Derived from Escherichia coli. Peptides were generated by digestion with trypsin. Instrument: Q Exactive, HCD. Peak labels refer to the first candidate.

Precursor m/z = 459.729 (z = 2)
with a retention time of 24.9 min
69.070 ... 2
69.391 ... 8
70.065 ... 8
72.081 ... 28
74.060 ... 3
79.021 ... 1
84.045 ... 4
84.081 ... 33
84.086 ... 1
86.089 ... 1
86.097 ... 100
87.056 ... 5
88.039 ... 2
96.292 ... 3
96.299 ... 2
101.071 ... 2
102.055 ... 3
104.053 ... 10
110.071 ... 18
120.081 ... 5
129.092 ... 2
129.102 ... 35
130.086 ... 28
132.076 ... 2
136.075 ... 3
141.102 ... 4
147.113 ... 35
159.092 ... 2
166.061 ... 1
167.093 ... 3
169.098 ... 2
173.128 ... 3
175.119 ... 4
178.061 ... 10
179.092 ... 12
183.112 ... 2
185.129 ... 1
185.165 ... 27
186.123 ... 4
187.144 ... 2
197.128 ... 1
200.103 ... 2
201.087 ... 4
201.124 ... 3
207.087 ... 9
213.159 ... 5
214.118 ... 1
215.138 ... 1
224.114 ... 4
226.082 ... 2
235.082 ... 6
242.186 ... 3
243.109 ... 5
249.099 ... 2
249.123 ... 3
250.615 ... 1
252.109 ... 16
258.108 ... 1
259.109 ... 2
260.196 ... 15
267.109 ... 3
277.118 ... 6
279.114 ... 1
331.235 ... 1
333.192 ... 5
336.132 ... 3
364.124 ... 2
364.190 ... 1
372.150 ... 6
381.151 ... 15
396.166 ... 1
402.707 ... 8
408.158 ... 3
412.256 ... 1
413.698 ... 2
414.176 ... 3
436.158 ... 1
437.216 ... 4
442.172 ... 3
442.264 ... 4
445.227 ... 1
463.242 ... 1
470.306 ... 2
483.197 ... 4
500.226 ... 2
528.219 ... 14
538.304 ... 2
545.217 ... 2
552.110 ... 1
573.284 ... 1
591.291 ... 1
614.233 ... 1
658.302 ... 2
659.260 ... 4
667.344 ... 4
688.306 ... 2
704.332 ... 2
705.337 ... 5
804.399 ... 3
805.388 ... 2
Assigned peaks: 147.113 y1 +K, 260.196 y2 +L, 538.304 y4 +FM, 667.344 y5 +E, 804.399 y6 +H, 402.707 y6^2, 252.109 b2 +(cam)-GH, 381.151 b3 +E, 528.219 b4 +F, 659.260 b5 +M, 129.102 y1-H2O, 130.086 y1-NH3, 242.186 y2-H2O, 87.056 a1, 224.114 a2, 500.226 a4, 249.099 internal-HE-H2O, 249.123 internal-EF-CO, 259.109 internal-EF-H2O, 267.109 internal-HE, 277.118 internal-EF, 279.114 internal-FM, 396.166 internal-HEF-H2O, 408.158 internal-EFM, 414.176 internal-HEF, 545.217 internal-HEFM, 84.045 immonium E-H2O, 84.081 immonium K-NH3, 86.097 immonium L/I, 102.055 immonium E, 104.053 immonium M, 110.071 immonium H, 120.081 immonium F
Match: (cam)-GHEFMLK (90%)
Modified residues: carbamidomethylation on the N-terminus; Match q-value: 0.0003; Stretches of unproven order: none